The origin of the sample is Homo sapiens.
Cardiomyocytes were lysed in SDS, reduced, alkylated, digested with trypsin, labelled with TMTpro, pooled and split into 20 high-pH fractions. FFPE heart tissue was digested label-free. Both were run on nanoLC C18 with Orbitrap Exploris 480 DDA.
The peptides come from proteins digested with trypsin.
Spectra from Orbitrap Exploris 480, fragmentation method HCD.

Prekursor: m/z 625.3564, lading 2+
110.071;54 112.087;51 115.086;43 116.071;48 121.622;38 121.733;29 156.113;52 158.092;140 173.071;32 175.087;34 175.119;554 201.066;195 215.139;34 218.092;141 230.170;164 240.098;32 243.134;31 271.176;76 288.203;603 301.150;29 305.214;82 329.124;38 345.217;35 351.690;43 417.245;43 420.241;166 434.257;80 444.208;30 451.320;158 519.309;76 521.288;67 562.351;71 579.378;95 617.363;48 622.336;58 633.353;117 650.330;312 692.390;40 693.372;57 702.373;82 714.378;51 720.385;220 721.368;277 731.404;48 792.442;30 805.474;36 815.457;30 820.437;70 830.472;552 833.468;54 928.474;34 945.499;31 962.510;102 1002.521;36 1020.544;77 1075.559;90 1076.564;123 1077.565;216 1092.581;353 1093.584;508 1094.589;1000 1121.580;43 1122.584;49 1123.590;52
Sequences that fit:
* (tmtpro)-DVNSIELR: 99%
Formula: C47[13C]7H93N13[15N]2O18
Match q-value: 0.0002
From protein: Beta-mannosidase (MANBA, O00462)
Location: 136-143
Neutral mass: 1248.698 Da
Residues whose order the peaks leave open: none
Annotation: immonium R-NH3 = 112.087, y1-NH3 = 158.092, y1 = 175.119, y2-NH3 = 271.176, y2 = 288.203, int VNS = 301.150, cleaved tag = 305.214, y3 = 417.245, b1 = 420.241, int NSIE = 444.208, b2 = 519.309, y5 = 617.363, b3 = 633.353, a4 = 692.390, b4-H2O = 702.373, y6-NH3 = 714.378, b4 = 720.385, y6 = 731.404, a5 = 805.474, b5-H2O = 815.457, y7 = 830.472, b5 = 833.468, b6 = 962.510